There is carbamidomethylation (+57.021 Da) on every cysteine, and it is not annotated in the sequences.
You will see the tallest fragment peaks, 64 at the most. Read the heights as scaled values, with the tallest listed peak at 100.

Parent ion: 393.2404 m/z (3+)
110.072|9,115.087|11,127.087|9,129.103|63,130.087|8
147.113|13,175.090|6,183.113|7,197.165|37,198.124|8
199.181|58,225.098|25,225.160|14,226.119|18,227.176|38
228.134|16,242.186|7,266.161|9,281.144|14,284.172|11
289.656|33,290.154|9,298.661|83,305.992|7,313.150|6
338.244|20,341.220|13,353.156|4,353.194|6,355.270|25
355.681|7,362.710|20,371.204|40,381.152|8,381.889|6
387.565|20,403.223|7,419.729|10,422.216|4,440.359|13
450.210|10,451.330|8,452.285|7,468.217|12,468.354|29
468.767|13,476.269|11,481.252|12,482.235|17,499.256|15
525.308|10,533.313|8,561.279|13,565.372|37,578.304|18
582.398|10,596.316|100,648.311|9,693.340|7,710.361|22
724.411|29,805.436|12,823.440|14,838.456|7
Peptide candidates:
  KILLNPQSHK [0.99]
Modified residues: none
Source protein: Ceramide kinase-like protein (CERKL, Q49MI3)
Species: Homo sapiens
Observed mass: 1176.699 Da
Order not shown by the fragments: none
Peak labels:
  110.072 H immonium
  129.103 y1-H2O
  130.087 y1-NH3
  147.113 y1
  198.124 internal PQ-CO
  199.181 internal IL-CO
  225.098 internal SH
  225.160 b2-NH3
  226.119 internal PQ
  227.176 internal IL
  228.134 internal LN
  242.186 b2
  266.161 y2-H2O
  284.172 y2
  289.656 y5-H2O++
  298.661 y5++
  313.150 internal PQS
  338.244 b3-NH3
  341.220 internal LLN
  353.156 internal QSH
  353.194 y3-H2O
  355.270 b3
  355.681 y6++
  371.204 y3
  387.565 precursor-NH3+++
  403.223 y7-H2O++
  440.359 a4
  450.210 internal PQSH
  451.330 b4-NH3
  468.354 b4
  468.767 y8++
  481.252 y4-H2O
  482.235 y4-NH3
  499.256 y4
  525.308 y9++
  565.372 b5-NH3
  578.304 y5-H2O
  582.398 b5
  596.316 y5
  710.361 y6
  805.436 y7-H2O
  823.440 y7

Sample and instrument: The sample derives from Homo sapiens. Fragmentation: HCD.